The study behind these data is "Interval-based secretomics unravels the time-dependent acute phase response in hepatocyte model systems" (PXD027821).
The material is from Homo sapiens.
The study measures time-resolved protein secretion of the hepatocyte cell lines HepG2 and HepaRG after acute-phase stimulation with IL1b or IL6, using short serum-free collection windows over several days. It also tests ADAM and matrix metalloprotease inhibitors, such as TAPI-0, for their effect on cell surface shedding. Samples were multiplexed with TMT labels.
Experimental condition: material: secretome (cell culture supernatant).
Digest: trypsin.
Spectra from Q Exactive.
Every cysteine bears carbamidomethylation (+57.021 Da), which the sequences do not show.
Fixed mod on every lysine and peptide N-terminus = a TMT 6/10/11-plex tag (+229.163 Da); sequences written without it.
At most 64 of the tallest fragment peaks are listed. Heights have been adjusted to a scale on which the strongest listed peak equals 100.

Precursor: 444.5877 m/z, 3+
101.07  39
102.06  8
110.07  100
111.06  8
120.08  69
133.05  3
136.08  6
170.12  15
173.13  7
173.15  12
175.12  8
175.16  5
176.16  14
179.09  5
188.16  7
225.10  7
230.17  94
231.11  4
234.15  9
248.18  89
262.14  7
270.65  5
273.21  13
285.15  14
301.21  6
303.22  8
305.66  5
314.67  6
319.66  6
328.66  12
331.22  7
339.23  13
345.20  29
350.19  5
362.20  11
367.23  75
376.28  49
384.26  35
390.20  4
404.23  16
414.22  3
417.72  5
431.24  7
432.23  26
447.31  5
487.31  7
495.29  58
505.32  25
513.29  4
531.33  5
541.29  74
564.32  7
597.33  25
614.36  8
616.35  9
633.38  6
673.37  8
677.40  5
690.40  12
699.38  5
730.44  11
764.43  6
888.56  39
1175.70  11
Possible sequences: {"HQFGQEK": 0.99}
Modifications: only the fixed ones
Calculated monoisotopic mass: 1330.7399 Da
Precursor error: +1.0 ppm
Share of listed intensity explained: 49%
Source protein: SR-related and CTD-associated factor 8 (SCAF8, Q9UPN6)
Protein positions: 75-81
Organism: Homo sapiens
Order not shown by the fragments: none
Identified fragments:
ion	m/z
immonium Q	101.07
immonium E	102.06
immonium H	110.07
immonium F	120.08
cleaved tag	230.17
a1	339.23
b4++	350.19
b1	367.23
y1	376.28
b5++	414.22
y2-H2O	487.31
b2	495.29
y2	505.32
a3	614.36
y3-NH3	616.35
y3	633.38
y4-NH3	673.37
y4	690.40
b4	699.38